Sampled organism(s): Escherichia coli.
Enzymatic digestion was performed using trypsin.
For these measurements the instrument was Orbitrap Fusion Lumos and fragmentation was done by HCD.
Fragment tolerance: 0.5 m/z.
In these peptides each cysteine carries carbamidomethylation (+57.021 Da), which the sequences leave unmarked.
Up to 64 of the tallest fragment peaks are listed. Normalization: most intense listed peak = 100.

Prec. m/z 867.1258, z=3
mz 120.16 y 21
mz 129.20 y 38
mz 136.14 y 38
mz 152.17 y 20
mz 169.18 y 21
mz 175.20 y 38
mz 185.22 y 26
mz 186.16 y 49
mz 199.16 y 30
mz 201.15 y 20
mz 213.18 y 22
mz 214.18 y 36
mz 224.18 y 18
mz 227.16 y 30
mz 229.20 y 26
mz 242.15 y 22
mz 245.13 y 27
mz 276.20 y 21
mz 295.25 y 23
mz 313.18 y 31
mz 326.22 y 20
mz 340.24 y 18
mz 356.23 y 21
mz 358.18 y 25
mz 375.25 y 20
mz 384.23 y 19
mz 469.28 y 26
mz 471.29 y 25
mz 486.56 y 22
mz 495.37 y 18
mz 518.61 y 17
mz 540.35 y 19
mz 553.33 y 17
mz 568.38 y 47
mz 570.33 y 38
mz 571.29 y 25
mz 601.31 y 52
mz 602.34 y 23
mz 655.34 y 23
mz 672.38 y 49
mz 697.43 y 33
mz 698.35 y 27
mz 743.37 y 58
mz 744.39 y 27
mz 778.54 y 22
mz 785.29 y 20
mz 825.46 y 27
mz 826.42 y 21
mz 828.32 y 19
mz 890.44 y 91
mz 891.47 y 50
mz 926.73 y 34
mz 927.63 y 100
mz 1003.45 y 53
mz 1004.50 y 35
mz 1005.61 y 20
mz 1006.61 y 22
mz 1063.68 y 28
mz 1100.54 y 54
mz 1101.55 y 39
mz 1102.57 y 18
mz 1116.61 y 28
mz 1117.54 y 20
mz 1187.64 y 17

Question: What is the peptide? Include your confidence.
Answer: {"RQALVEQM[+15.9949]QPGSAALIFAAPEVTR": "almost certain, 99%"}

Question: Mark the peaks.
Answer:
mz,ion
175.20,y1+
276.20,y2+
375.25,y3+
601.31,y5+
672.38,y6+
743.37,y7+
890.44,y8+
1003.45,y9+
1116.61,y10+
1187.64,y11+
356.23,b3+
469.28,b4+
568.38,b5+
697.43,b6+
825.46,b7+
1100.54,b9+
358.18,y3-NH3+
655.34,y6-NH3+
129.20,a1+
540.35,a5+
120.16,immonium F
602.34,y5+ M+1
744.39,y7+ M+1
891.47,y8+ M+1
1004.50,y9+ M+1
1101.55,b9+ M+1
1117.54,y10+ M+1

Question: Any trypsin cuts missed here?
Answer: The count is 1, after R1.

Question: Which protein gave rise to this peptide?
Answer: Xaa-Pro aminopeptidase (pepP, P15034), residues 13 to 36.

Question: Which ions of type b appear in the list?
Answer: b3, b4, b5, b6, b7 and b9.